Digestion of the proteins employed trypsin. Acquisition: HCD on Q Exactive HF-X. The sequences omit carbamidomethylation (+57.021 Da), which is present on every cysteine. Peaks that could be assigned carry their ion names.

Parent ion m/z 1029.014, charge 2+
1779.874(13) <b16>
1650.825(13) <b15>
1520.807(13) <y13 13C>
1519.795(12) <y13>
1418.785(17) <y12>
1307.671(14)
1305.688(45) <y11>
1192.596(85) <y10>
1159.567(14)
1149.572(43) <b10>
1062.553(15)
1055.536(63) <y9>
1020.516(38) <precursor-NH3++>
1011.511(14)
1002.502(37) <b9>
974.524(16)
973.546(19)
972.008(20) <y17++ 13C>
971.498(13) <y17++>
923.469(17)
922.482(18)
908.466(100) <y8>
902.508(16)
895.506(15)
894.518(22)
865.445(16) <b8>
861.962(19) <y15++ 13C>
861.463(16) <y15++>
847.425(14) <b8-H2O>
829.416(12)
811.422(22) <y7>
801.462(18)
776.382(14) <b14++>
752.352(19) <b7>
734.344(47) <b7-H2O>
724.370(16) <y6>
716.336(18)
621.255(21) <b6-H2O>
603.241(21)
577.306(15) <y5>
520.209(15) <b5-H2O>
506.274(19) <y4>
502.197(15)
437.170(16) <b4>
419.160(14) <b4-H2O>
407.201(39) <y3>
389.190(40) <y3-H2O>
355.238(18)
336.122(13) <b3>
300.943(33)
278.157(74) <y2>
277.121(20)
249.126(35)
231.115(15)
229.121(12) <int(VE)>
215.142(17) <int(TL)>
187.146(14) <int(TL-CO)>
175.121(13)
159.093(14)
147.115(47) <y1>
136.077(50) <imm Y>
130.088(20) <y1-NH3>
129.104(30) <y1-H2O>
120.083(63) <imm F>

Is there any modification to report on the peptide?
Yes, the peptide has deamidation on N1.

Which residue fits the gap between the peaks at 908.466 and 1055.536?
The match is phenylalanine (F): gap 147.070, residue mass 147.068.

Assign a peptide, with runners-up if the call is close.
N[+0.9840]GYTTTLLHFPSFAVEMK [0.99]

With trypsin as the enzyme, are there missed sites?
No.